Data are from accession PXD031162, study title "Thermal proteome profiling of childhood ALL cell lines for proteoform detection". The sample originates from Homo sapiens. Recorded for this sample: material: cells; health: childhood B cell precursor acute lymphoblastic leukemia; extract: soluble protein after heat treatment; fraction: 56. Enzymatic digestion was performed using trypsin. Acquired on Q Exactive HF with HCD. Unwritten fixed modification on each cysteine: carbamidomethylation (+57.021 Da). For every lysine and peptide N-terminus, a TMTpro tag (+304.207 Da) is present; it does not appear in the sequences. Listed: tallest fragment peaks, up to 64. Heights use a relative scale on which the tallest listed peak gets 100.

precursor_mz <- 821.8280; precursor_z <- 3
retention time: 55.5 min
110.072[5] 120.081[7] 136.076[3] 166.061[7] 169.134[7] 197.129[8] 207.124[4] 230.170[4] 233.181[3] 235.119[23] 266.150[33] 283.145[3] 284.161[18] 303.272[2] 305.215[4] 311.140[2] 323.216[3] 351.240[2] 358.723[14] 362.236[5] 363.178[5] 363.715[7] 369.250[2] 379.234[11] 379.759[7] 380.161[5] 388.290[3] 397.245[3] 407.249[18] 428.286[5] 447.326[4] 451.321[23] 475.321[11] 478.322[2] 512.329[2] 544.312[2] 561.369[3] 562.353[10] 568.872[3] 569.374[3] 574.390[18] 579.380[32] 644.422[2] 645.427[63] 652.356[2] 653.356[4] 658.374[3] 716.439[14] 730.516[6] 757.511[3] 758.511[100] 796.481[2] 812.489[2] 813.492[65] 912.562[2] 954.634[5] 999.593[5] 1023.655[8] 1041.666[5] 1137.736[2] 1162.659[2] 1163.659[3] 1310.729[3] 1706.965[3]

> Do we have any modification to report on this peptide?
None to report.

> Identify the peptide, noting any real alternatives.
GLVAIPVSIFYSVPHQK, 0.99

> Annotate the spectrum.
758.511 [b5], 813.492 [y4], 645.427 [b4], 266.150 [internal PVS-H2O], 579.380 [y2], 451.321 [y1], 235.119 [internal PH], 284.161 [internal PVS], 407.249 [y4++], 574.390 [b3], 358.723 [y3++], 716.439 [y3], 475.321 [b2], 562.353 [y2-NH3], 1023.655 [b8-H2O], 197.129 [internal PV], 120.081 [imm F], 169.134 [internal PV-CO], 730.516 [a5], 954.634 [b7], 362.236 [b1], 1041.666 [b8], 110.072 [imm H], 999.593 [y6], 363.178 [internal PHQ], 305.215 [whole tag], 207.124 [internal PH-CO], 447.326 [a2], 1163.659 [y7 13C], 561.369 [y2-H2O], 136.076 [imm Y], 283.145 [internal FY-CO], 397.245 [internal IPVS], 1162.659 [y7], 311.140 [internal FY], 544.312 [internal PVSIF], 912.562 [y5]

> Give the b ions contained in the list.
b1, b2, b3, b4, b5, b7 and b8.

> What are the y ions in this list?
y1, y2, y3, y4, y5, y6 and y7.

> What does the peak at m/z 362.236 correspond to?
The peak at m/z 362.236 belongs to b1, i.e. the first residue (G), charge 1+.